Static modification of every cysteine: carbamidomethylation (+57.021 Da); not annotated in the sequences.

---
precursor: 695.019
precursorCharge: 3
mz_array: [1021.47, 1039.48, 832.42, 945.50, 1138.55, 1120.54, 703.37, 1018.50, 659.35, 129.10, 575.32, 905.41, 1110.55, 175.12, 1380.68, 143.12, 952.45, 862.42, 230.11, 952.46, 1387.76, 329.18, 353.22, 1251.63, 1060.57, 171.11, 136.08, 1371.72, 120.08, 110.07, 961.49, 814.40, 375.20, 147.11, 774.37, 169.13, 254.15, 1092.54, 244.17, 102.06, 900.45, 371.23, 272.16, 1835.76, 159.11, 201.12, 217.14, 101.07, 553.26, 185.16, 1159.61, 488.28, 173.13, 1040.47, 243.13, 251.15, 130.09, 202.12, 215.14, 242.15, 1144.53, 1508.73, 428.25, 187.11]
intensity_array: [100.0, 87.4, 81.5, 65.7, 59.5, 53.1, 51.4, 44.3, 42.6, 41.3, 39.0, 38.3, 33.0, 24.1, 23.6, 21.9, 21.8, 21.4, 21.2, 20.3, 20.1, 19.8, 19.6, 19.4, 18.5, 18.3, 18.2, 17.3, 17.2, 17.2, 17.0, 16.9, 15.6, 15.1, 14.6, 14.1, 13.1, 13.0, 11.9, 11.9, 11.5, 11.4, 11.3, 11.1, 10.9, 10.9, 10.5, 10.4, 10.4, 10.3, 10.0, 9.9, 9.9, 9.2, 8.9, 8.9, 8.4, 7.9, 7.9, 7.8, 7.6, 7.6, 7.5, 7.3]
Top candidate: IHRTEEGESVLEQSLAER - 99%
Mods: none; Chemical formula: C86H143N27O33; Bond coverage: 10 of 17; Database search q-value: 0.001; Residues the ladder does not order: I1-H2, R3-E8, A16-E17
Matched peaks: 175.12 y1 | 375.20 y3 | 488.28 y4 | 575.32 y5 | 703.37 y6 | 832.42 y7 | 945.50 y8 | 251.15 b2 | 952.45 b8 | 1039.48 b9 | 1138.55 b10 | 1251.63 b11 | 1380.68 b12 | 1508.73 b13 | 814.40 y7-H2O | 1021.47 b9-H2O | 1120.54 b10-H2O | 1110.55 a10 | 159.11 internal-SV-CO | 173.13 internal-SL-CO | 187.11 internal-SV | 201.12 internal-SL | 215.14 internal-LE-CO | 243.13 internal-LE | 254.15 internal-SLA-H2O | 272.16 internal-SLA | 329.18 internal-QSL | 101.07 imm. Q | 102.06 imm. E | 110.07 imm. H

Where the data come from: Material from Gallus gallus was analysed. Experimental condition: material: mitotic chromosome scaffold; silac mix: SMC2 on versus SMC2 off. Protease: trypsin. Instrument | LTQ Orbitrap Velos.